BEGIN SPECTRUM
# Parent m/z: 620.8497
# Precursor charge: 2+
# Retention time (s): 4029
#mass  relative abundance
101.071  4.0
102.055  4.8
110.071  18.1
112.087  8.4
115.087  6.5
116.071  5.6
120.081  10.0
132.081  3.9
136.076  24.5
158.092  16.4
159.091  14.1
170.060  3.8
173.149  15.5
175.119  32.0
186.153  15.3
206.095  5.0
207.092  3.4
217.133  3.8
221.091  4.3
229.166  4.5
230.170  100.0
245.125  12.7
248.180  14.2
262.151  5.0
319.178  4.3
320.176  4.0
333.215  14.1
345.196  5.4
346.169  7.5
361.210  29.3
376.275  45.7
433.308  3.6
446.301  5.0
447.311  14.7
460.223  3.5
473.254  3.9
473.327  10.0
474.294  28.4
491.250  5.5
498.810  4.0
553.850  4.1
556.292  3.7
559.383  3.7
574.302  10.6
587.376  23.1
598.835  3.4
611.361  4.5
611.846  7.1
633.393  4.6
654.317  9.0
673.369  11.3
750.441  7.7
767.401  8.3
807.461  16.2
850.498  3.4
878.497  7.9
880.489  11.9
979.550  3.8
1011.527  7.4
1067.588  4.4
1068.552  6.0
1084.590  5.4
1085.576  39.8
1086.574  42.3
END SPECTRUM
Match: [+229.1629]-MLIYGATSR
Probability correct: 99%
Elemental formula: C52[13C]4H94N13[15N]O15S
Explained intensity: 50%
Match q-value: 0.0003
Observed mass: 1239.685 Da
Order not fixed by the main ion series: none
Labelled peaks: y1+ +R (175.12) | y2+ +S (262.15) | y5+ +GAT (491.25) | y6+ +Y (654.32) | y7+ +I (767.40) | y8+ +L (880.49) | b1+ +[+229.1629]-M (361.21) | b2+ +L (474.29) | b3+ +I (587.38) | b4+ +Y (750.44) | b5+ +G (807.46) | b6+ +A (878.50) | b7+ +T (979.55) | y1-NH3+ (158.09) | y2-NH3+ (245.13) | y3-NH3+ (346.17) | a1+ (333.22) | a2+ (446.30) | a3+ (559.38) | p-H2O++ (611.85) | imm(R-NH3) (112.09) | imm(Y) (136.08) | tag ion (230.17)

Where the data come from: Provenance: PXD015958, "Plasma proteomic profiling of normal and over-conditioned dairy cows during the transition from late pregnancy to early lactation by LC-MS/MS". Sample organism: Bos taurus. Conditions of this sample: strain: Holstein; material: blood plasma. Proteins were cut into peptides with trypsin. Source instrument: Q Exactive Plus.